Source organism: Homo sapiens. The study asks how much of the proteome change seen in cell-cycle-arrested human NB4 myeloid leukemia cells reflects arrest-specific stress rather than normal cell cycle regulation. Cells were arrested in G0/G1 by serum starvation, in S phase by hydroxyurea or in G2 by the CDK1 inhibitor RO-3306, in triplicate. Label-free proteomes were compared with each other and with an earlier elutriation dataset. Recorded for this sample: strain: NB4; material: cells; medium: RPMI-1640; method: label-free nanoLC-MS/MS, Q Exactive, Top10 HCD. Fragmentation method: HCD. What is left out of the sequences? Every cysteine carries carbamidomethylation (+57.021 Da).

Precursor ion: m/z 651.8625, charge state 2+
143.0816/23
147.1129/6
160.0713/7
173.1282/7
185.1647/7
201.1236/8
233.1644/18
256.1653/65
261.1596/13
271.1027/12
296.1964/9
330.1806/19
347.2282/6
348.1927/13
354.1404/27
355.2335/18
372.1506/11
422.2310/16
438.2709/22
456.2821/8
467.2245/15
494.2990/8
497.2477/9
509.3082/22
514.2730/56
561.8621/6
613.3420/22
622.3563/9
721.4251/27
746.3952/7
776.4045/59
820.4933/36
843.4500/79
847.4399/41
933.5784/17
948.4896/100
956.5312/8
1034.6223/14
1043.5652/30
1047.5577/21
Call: [Carbamyl]-VLVTAYVPNAGR (prob. 99%)
Modified residues: carbamylation on the N-terminus | Error: +1.0 ppm | Neutral mass: 1301.710 Da | Order not fixed by the main ion series: P8-R12
Labelled peaks:
  514.2730 y5
  613.3420 y6
  776.4045 y7
  847.4399 y8
  948.4896 y9
  1047.5577 y10
  143.0816 b1
  256.1653 b2
  355.2335 b3
  456.2821 b4
  497.2477 y5-17
  438.2709 b4-18
  509.3082 b5-18
  173.1282 internal VT-28
  201.1236 internal VT